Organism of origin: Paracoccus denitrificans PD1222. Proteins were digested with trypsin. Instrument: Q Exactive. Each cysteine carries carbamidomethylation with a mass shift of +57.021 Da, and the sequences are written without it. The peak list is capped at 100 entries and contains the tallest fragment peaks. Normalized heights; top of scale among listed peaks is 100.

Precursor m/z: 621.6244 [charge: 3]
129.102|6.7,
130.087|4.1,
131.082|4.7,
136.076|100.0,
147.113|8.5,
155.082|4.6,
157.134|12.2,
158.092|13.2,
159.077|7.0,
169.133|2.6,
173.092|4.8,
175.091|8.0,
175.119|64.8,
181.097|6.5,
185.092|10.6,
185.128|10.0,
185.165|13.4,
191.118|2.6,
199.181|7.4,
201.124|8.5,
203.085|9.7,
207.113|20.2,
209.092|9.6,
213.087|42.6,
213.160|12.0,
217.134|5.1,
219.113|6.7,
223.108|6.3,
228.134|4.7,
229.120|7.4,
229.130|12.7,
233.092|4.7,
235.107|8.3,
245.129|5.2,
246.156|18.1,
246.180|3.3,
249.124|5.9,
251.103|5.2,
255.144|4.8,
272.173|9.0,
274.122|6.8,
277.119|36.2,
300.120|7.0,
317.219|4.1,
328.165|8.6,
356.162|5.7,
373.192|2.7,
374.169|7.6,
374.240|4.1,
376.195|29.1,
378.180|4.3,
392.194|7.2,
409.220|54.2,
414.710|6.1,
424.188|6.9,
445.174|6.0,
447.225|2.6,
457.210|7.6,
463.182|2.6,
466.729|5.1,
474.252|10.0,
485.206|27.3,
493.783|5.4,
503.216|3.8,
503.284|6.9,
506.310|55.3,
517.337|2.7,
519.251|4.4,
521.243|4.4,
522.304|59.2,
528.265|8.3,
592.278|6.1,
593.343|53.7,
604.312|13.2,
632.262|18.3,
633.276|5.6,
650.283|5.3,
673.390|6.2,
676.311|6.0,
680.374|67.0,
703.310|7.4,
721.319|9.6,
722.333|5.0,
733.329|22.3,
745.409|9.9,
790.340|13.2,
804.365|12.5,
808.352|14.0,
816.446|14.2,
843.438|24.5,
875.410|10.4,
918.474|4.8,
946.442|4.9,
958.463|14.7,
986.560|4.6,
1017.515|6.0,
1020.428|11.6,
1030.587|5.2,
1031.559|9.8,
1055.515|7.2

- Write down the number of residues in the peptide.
  Residues: 16.

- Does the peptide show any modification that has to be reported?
  No, none to report.

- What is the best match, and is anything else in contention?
  EPFEFASPDYSALYAR
Confidence: almost certain, 99%

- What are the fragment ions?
  131.082 is int(AS-CO); 136.076 is imm Y; 157.134 is int(AL-CO); 158.092 is y1-NH3; 159.077 is int(AS); 175.119 is y1; 185.092 is int(SP); 185.128 is int(AL); 191.118 is int(FA-CO); 207.113 is int(YA-CO); 209.092 is b2-H2O; 213.087 is int(PD); 217.134 is int(PF-CO); 219.113 is int(FA); 223.108 is int(YS-CO); 229.130 is y2-NH3; 233.092 is int(YS-H2O); 235.107 is int(YA); 245.129 is int(PF); 246.156 is y2; 249.124 is int(FE-CO); 251.103 is int(YS); 277.119 is int(FE); 300.120 is int(SPD); 356.162 is b3-H2O; 374.169 is b3; 392.194 is y3-NH3; 409.220 is y3; 424.188 is int(FEF); 463.182 is int(SPDY); 485.206 is b4-H2O; 503.216 is b4; 521.243 is int(PFEF); 522.304 is y4; 528.265 is y9^2+; 592.278 is int(PFEFA); 593.343 is y5; 650.283 is b5; 680.374 is y6; 703.310 is b6-H2O; 721.319 is b6; 790.340 is b7-H2O; 808.352 is b7; 843.438 is y7; 958.463 is y8; 1020.428 is b9; 1055.515 is y9

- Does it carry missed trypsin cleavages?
  No missed sites.

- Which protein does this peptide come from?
  Polyribonucleotide nucleotidyltransferase (pnp, A1B5P9), residues 235 to 250.

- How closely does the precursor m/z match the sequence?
  The computed m/z is 621.6247; the error is therefore -0.5 ppm.